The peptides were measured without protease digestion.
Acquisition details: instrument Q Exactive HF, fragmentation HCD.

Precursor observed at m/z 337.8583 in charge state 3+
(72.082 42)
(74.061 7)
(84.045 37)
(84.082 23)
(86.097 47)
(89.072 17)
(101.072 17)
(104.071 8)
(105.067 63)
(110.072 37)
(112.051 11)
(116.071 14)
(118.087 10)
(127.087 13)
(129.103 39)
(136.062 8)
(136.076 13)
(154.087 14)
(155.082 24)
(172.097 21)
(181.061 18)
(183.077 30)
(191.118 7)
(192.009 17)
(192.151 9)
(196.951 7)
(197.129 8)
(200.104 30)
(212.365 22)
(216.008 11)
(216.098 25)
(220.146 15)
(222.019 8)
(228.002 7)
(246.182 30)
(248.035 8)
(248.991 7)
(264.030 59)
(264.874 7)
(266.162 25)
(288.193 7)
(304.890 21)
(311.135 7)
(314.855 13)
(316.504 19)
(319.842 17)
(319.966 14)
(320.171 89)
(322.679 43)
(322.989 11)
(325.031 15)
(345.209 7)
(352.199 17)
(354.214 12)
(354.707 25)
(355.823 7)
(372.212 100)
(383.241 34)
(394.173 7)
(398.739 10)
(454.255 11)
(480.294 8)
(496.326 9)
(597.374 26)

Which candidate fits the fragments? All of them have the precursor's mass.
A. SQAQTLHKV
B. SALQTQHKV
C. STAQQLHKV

The answer is SQAQTLHKV, option A. In terms of matched b and y ions, the counts are 7 for A, 3 for B and 4 for C.

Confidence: secure
Assignments: V immonium (72.082); T immonium (74.061); Q-NH3 immonium (84.045); K-NH3 immonium (84.082); L/I immonium (86.097); Q immonium (101.072); H immonium (110.072); y1 (118.087); b2 (216.098); y2 (246.182); y7+++ (266.162); internal TLH (352.199); y6-H2O++ (354.214); y6-NH3++ (354.707); y3 (383.241); y7++ (398.739); y8-NH3++ (454.255); internal TLHK (480.294); y4 (496.326); y5 (597.374)